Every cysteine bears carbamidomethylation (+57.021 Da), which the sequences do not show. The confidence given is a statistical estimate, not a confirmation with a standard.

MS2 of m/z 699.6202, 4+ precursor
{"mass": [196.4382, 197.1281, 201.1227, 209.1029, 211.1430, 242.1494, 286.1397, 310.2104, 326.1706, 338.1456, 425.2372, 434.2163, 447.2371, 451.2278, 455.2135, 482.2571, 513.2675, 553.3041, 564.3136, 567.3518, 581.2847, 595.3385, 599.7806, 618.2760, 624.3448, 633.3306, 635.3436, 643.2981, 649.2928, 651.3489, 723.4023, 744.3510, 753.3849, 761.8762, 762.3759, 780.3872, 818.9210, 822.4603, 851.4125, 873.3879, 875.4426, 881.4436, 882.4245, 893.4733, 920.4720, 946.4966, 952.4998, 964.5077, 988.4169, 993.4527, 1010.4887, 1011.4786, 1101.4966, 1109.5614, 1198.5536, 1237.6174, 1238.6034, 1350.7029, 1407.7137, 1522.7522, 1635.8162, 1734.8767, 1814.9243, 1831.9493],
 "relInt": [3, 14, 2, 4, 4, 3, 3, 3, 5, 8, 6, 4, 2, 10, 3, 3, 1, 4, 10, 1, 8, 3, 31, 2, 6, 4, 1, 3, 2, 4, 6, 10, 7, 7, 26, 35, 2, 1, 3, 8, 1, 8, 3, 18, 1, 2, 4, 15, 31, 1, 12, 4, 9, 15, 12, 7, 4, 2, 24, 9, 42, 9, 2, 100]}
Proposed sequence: AHEILSELAPVIDGLQVEQEASYRK 99%
Mods: none | Formula: C123H199N33O41 | Calculated monoisotopic mass: 2794.4501 Da | Precursor mass error: +0.6 ppm | Intensity explained: 73% | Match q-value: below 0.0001 | From protein: BAR domain-containing protein (SMACR_12585, A0A8S9A0N5) | Location: 290-314 | Organism: Sordaria macrospora | Measured neutral mass: 2794.452 Da
Peak identities: {"internal-PV": 197.1281, "b2": 209.1029, "internal-LQ": 242.1494, "internal-IDG": 286.1397, "internal-PVI": 310.2104, "b6^2+": 326.1706, "b3": 338.1456, "internal-PVID": 425.2372, "b8^2+": 447.2371, "b4": 451.2278, "internal-PVIDG": 482.2571, "y4": 553.3041, "b5": 564.3136, "y5": 624.3448, "b6-18": 633.3306, "b6": 651.3489, "y6": 753.3849, "y13^2+": 761.8762, "b7-18": 762.3759, "b7": 780.3872, "y7": 881.4436, "b8": 893.4733, "b9-18": 946.4966, "b9": 964.5077, "y8-17": 993.4527, "y8": 1010.4887, "y9": 1109.5614, "y10": 1237.6174, "b23-17^2+": 1238.6034, "y11": 1350.7029, "y12": 1407.7137, "y13": 1522.7522, "y14": 1635.8162, "y15": 1734.8767, "y16-17": 1814.9243, "y16": 1831.9493}
Probably mixed in: LSPLDEYFAMGR/2 at m/z 699.84, with b2 201.1227, y4 434.2163, y5 581.2847, y6 744.3510, y7 873.3879, y8 988.4169, y9 1101.4966, y10 1198.5536

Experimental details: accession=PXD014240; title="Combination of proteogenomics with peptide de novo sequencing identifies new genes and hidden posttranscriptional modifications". This sample is of Sordaria macrospora origin. Sample conditions: strain: R19027 (wild type); genotype: wild type; genome: PRJNA391581; material: mycelium; time: 7 days; medium: BMM liquid medium; method: trypsin digestion, pH 8. Proteins were cut into peptides with trypsin.